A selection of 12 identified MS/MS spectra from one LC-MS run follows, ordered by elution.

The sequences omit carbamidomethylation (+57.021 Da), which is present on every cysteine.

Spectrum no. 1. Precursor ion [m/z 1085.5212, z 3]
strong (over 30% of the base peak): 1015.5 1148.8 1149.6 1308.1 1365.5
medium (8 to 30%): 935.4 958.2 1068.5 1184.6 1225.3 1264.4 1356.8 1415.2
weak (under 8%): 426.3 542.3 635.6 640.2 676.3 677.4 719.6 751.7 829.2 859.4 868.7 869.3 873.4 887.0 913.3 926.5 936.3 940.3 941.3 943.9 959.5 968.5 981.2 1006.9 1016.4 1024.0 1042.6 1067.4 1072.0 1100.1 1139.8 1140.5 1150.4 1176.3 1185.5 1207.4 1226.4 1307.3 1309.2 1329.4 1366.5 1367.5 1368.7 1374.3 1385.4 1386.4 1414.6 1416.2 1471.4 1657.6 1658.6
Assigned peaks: 1148.8 y20^2+, 1365.5 y24^2+, 1015.5 y17^2+, 1308.1 y23^2+, 1184.6 y21^2+, 935.4 y16^2+, 1415.2 y25^2+, 958.2 b10, 1264.4 y22^2+, 1225.3 b13, 1356.8 y12 or y24-H2O^2+, 676.3 y6, 1072.0 y18^2+, 968.5 y9, 640.2 b7, 1658.6 y14 iso1, 940.3 b10-H2O, 1385.4 b14, 1657.6 y14, 1226.4 b13 iso1, 426.3 b5, 1207.4 b13-H2O, 887.0 y15^2+, 869.3 b9-H2O, 1386.4 b14 iso1, 677.4 y6 iso1
Call: ALGALVDSCAPGLCPDWDSWDASK[+6.0201]PVNNAR[+6.0201], 0.99
Calculated monoisotopic mass: 3253.5323 Da | Protein: Filamin-A (Flna, Q8BTM8) | Observed mass: 3253.542 Da | Residues the ladder does not order: A1-L5, P11-G12, W17-D21, A22-K24, P25-R30

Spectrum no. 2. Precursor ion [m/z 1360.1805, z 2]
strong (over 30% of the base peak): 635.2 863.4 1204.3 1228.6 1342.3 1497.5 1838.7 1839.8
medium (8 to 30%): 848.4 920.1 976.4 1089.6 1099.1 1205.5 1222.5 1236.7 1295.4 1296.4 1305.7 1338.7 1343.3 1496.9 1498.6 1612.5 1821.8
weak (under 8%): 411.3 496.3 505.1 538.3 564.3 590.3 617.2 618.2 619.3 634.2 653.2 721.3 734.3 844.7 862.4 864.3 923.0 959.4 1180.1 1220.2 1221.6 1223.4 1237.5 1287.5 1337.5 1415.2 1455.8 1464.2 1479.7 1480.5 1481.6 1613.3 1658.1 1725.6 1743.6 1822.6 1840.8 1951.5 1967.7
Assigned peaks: 1838.7 y15, 1497.5 y12, 1204.3 b10-H2O, 1839.8 y15 iso1, 635.2 y5, 1228.6 y20^2+, 863.4 b7-H2O, 1498.6 y12 iso1, 1295.4 y21^2+, 1222.5 b10, 1612.5 y13, 1236.7 y10, 920.1 y15^2+, 976.4 y8, 1089.6 y9 or b9-H2O, 848.4 y7, 1821.8 y15-NH3, 1743.6 b14, 862.4 y14-H2O^2+, 1480.5 y12-NH3, 1237.5 y10 iso1, 1479.7 y12-H2O, 1481.6 y12-NH3 iso1, 653.2 b5-H2O, 618.2 y5-NH3, 959.4 y8-NH3, 1180.1 y19^2+, 1223.4 b10 iso1, 1337.5 y11, 496.3 a4, 617.2 y5-H2O, 538.3 y4, 1967.7 b16-H2O, 734.3 y6
Call: EK[+6.0201]PYFPIPEDCTFIQNVPLEDR[+6.0201], 0.99
Calculated monoisotopic mass: 2718.3402 Da | Protein: Heterogeneous nuclear ribonucleoprotein U (Hnrnpu, Q8VEK3) | Observed mass: 2718.346 Da | Residues the ladder does not order: Y4-I7, P8-E9, F13-I14, L19-R22

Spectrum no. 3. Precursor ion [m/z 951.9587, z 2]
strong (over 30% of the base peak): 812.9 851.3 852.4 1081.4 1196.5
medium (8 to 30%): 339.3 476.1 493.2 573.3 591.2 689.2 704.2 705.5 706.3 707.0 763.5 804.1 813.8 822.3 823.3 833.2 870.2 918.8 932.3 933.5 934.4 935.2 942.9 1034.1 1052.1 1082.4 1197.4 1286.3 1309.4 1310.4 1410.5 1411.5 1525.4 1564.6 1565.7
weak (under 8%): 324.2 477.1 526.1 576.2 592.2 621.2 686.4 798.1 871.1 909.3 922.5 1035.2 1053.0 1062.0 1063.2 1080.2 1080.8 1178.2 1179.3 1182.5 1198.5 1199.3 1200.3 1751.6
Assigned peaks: 851.3 y6, 812.9 y13^2+, 1196.5 y9, 1081.4 y8, 852.4 y6 iso1, 804.1 b7-H2O or y13-H2O^2+, 1197.4 y9 iso1, 591.2 y4, 1309.4 y10, 476.1 y3, 1410.5 y11, 1082.4 y8 iso1, 704.2 y5, 763.5 y12^2+, 1310.4 y10 iso1, 822.3 b7, 1564.6 b13, 932.3 y7-H2O, 707.0 b6, 1525.4 y12, 1565.7 b13 iso1, 339.3 y2, 689.2 b6-H2O, 942.9 p-H2O^2+, 1411.5 y11 iso1, 573.3 y4-H2O, 833.2 y6-H2O, 870.2 y14^2+, 493.2 b4, 1052.1 b9, 686.4 y5-H2O, 477.1 y3 iso1, 576.2 b5-H2O, 1182.5 b10-NH3, 592.2 y4 iso1, 1053.0 b9 iso1
Call: YDVDTLDMVFLDHWK[+6.0201], 0.99
Calculated monoisotopic mass: 1901.8965 Da | Protein: Catechol O-methyltransferase (Comt, O88587) | Observed mass: 1901.903 Da | Residues the ladder does not order: M8-V9, W14-K15

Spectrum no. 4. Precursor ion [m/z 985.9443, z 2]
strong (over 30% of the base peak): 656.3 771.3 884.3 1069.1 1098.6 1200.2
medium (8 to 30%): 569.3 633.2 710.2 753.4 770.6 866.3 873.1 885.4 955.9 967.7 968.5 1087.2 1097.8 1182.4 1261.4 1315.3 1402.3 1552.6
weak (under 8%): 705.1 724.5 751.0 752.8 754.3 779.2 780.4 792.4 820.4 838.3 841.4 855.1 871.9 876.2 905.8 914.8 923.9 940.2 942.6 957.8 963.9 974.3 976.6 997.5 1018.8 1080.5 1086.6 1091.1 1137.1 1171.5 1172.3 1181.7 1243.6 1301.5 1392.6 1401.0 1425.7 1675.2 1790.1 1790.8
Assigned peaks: 771.3 y6, 884.3 y7, 1200.2 b10, 656.3 y5, 1098.6 y9, 1261.4 y10, 1087.2 b9, 1315.3 b11, 1182.4 b10-H2O, 873.1 b7, 885.4 y7 iso1, 569.3 y4, 710.2 b6, 1402.3 b12, 1552.6 y12, 866.3 y7-H2O, 1080.5 y9-H2O, 1392.6 y11, 1790.8 b15, 914.8 y14^2+, 974.3 b8, 997.5 y8, 855.1 b7-H2O, 841.4 y13^2+, 1243.6 y10-H2O
Call: AAFECMYTLLDSCLDR[+6.0201], 0.99
Calculated monoisotopic mass: 1969.8679 Da | Protein: Cullin-associated NEDD8-dissociated protein 1 (Cand1, Q6ZQ38) | Observed mass: 1969.874 Da | Residues the ladder does not order: C13-D15

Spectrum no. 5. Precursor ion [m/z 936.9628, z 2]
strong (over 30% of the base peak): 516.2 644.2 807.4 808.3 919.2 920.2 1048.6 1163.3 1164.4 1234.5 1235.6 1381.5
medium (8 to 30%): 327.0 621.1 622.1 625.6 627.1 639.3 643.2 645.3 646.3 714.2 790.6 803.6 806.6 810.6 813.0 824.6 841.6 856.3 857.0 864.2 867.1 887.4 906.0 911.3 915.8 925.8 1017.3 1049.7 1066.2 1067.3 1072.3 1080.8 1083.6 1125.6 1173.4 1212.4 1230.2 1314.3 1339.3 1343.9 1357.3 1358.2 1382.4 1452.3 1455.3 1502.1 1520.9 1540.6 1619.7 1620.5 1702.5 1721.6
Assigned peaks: 1234.5 y10, 807.4 y6, 516.2 y4, 1163.3 y9, 1048.6 y8, 644.2 y5, 1381.5 y11, 1235.6 y10 iso1, 808.3 y6 iso1, 1164.4 y9 iso1, 639.3 b6, 1619.7 b14, 1066.2 b10, 1357.3 b12, 1067.3 b10 iso1, 1620.5 b14 iso1, 1382.4 y11 iso1, 1212.4 b11-NH3, 1049.7 y8 iso1, 621.1 b6-H2O, 645.3 y5 iso1
Call: FSADAFADQLYQYVTK[+6.0201], 0.99
Calculated monoisotopic mass: 1871.9037 Da | Protein: Alpha-1,3/1,6-mannosyltransferase ALG2 (Alg2, Q9DBE8) | Observed mass: 1871.911 Da | Residues the ladder does not order: F1-A5, Q9-L10, Y13-V14, T15-K16

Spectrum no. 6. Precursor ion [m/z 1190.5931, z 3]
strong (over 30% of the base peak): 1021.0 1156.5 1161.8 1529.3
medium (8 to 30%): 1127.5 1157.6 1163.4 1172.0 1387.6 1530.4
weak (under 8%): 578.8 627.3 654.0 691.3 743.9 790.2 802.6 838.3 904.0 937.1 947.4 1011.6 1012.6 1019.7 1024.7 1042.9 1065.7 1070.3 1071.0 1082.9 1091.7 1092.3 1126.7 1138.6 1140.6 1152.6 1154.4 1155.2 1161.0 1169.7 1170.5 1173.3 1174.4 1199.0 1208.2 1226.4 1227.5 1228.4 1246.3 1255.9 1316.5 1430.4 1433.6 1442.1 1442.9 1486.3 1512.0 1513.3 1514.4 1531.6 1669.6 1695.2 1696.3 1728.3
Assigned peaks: 1021.0 y19^2+, 1156.5 y10, 1157.6 y10 iso1, 1387.6 y12, 1163.4 y22^2+ or b22-H2O^2+, 1172.0 b22^2+, 1127.5 y21^2+, 937.1 y17^2+, 1227.5 y11, 790.2 y6, 1138.6 y10-H2O, 627.3 y5, 1695.2 b32^2+, 1316.5 b12, 1082.9 b21-H2O^2+, 947.4 b8
Call: CLGELICTLNAANVPAGTEVVCAPPTAYIDFAR[+6.0201], 0.90
Calculated monoisotopic mass: 3568.7460 Da | Protein: Triosephosphate isomerase (Tpi1, P17751) | Observed mass: 3568.757 Da | Residues the ladder does not order: C1-T8, L9-A12, N13-V14, P15-A16, G17-V21, P24-A27, I29-A32

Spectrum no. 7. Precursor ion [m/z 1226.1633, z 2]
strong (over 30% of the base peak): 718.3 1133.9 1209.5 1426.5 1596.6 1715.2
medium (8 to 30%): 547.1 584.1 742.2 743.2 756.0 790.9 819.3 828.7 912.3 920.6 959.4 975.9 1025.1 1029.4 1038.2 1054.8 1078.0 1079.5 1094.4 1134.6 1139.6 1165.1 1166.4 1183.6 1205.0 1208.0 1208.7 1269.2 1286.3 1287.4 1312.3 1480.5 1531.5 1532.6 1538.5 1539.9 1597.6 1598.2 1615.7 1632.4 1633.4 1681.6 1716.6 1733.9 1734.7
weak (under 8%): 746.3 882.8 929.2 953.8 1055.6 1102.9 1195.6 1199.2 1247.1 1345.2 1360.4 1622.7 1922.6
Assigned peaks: 718.3 y6, 1596.6 y15, 1426.5 y13, 1133.9 y21^2+, 819.3 y7, 1716.6 b17-NH3, 1632.4 b16, 1286.3 b12, 1597.6 y15 iso1, 920.6 y8, 1287.4 b12 iso1, 756.0 b7, 1531.5 b15, 912.3 b9, 1025.1 b10, 1633.4 b16 iso1, 1312.3 y12, 1532.6 b15 iso1, 1139.6 b11
Call: ALPDMEVVGLNFSSATTPELLLK[+6.0201], 0.90
Calculated monoisotopic mass: 2450.3074 Da | Protein: Cytoplasmic dynein 1 heavy chain 1 (Dync1h1, Q9JHU4) | Observed mass: 2450.312 Da | Residues the ladder does not order: A1-L2, P3-V7, S13-A15, P18-K23

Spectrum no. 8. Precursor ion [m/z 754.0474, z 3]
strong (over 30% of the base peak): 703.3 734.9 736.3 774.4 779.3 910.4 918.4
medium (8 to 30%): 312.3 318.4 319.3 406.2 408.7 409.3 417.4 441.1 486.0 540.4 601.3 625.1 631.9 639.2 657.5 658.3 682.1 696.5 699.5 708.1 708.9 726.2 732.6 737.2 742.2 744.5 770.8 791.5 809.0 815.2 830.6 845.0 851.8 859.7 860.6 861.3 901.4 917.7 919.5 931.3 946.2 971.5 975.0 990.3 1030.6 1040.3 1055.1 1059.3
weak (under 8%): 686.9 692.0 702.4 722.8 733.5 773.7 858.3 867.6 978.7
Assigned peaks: 734.9 b14-H2O^2+, 910.4 b17^2+, 779.3 b15^2+, 703.3 y5, 774.4 y6, 918.4 y16^2+, 975.0 b18^2+, 441.1 y3, 312.3 y2, 601.3 b11^2+, 540.4 y4, 699.5 b13-H2O^2+
Call: QPTVPESLADYITAAYVEMR[+6.0201], 0.90
Calculated monoisotopic mass: 2259.1189 Da | Protein: DNA replication licensing factor MCM7 (Mcm7, Q61881) | Observed mass: 2259.120 Da | Residues the ladder does not order: Q1-V4, P5-Y11, I12-A14, M19-R20

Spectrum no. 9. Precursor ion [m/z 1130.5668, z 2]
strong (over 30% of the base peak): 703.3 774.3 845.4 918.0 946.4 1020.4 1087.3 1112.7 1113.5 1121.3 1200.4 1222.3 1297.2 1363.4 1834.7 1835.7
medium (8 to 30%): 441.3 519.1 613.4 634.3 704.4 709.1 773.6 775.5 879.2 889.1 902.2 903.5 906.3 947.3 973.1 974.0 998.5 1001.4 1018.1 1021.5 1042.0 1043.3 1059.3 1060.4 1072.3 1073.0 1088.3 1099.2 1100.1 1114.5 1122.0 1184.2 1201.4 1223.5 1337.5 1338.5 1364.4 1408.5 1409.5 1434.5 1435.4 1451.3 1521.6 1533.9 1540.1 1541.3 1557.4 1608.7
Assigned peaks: 918.0 y16^2+, 1834.7 y16, 1835.7 y16 iso1, 774.3 y6, 703.3 y5, 1020.4 b10-H2O, 946.4 y8, 1121.3 p-H2O^2+, 845.4 y7, 1021.5 b10-H2O iso1, 1059.3 y9, 775.5 y6 iso1, 947.3 y8 iso1, 1337.5 y11, 1608.7 y14, 1060.4 y9 iso1, 1408.5 y12, 1521.6 y13, 634.3 b6-H2O, 704.4 y5 iso1, 1018.1 y18^2+, 906.3 b9-NH3, 1338.5 y11 iso1
Call: QPTVPESLADYITAAYVEMR[+6.0201], 0.99
Calculated monoisotopic mass: 2259.1189 Da | Protein: DNA replication licensing factor MCM7 (Mcm7, Q61881) | Observed mass: 2259.119 Da | Residues the ladder does not order: Q1-P2, T3-V4, P5-E6, D10-Y11, Y16-R20

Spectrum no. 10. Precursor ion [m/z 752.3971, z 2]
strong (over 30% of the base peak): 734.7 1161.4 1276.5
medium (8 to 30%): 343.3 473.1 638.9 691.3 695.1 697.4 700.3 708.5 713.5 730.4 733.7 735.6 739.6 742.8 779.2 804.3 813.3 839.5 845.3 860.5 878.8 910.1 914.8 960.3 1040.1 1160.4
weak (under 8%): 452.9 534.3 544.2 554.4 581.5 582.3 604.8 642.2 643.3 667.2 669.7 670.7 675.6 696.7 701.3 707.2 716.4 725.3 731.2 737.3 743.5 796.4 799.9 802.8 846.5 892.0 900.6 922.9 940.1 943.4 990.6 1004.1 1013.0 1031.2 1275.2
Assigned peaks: 1161.4 y9, 1276.5 y10, 691.3 y5, 813.3 b7, 700.3 b6, 638.9 y10^2+, 960.3 b8, 804.3 y6, 544.2 y4, 796.4 b7-NH3, 943.4 b8-NH3, 701.3 b6 iso1
Call: NLDPFLLFDEFK[+6.0201], 0.99
Calculated monoisotopic mass: 1502.7753 Da | Observed mass: 1502.780 Da | Residues the ladder does not order: N1-L2, P4-L6, D9-K12

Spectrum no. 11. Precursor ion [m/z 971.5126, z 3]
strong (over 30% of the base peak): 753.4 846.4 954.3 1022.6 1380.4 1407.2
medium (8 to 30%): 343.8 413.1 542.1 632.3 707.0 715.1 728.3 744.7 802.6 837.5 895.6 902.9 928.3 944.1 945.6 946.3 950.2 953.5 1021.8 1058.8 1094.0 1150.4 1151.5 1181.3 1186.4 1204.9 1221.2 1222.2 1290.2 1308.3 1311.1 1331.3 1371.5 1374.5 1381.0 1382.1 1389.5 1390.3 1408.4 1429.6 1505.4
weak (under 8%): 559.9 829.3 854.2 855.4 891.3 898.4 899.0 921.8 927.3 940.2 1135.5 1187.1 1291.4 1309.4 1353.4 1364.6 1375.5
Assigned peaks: 753.4 y14^2+, 1380.4 b26^2+, 1407.2 b13, 846.4 y16^2+, 1022.6 y10, 1221.2 b11, 802.6 y15^2+, 1290.2 b12-H2O or y24^2+, 1389.5 b13-H2O, 1204.9 y22^2+, 1222.2 b11 iso1, 1505.4 y14, 902.9 y17^2+, 944.1 b9-NH3, 1308.3 b12, 1331.3 b25^2+, 1371.5 y25^2+ or b26-H2O^2+, 1390.3 b13-H2O iso1, 945.6 b17^2+, 1135.5 y11, 1309.4 b12 iso1
Call: GLYGINEDVFLSVPCILGQNGISDVVK[+6.0201], 0.90
Calculated monoisotopic mass: 2911.5097 Da | Protein: L-lactate dehydrogenase A chain (Ldha, P06151) | Observed mass: 2911.516 Da | Residues the ladder does not order: G1-I5, N6-F10, P14-I16, G18-V25

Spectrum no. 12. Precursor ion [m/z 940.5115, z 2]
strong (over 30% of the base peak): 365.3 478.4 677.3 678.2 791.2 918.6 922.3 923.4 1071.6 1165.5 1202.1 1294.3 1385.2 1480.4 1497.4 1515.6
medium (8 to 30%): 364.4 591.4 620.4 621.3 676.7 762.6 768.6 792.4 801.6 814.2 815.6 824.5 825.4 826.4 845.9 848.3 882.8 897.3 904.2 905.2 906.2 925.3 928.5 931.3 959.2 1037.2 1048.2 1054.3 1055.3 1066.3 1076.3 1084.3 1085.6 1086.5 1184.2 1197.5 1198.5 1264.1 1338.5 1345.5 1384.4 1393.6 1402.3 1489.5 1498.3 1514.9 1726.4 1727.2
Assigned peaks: 1480.4 y13, 1515.6 b14, 365.3 y3, 1294.3 y11, 791.2 y7, 1165.5 y10, 478.4 y4, 931.3 p-H2O^2+, 1384.4 b13-H2O, 1402.3 b13, 904.2 y8, 1393.6 y12, 792.4 y7 iso1, 591.4 y5, 959.2 b9-NH3
Call: QTAVSVENFIAELLPDK[+6.0201], 0.99
Calculated monoisotopic mass: 1879.0034 Da | Protein: Protein PRRC1 (Prrc1, Q3UPH1) | Observed mass: 1879.008 Da | Residues the ladder does not order: Q1-V4, N8-F9, A11-E12, P15-K17

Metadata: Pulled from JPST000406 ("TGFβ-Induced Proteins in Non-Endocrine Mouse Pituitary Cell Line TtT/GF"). The sample was prepared from Mus musculus. The study asks which proteins are induced by TGFβ in the mouse pituitary cell line TtT/GF, which has folliculostellate and pericyte-like properties. SILAC was used: vehicle-treated cells in light medium were mixed with heavy-labelled cells treated with TGFβ or with the TGFβ receptor I inhibitor SB431542, in three experiments, with fractionated samples measured twice. Sample details: strain: TtT/GF; material: cultured cells; silac mix: vehicle (light) and SB431542 TGFβ receptor I inhibitor (heavy); fraction: fraction 2. The digest was prepared with trypsin. For these measurements the instrument was LTQ Orbitrap. Low-resolution MS/MS; allow 0.5 m/z on fragment masses.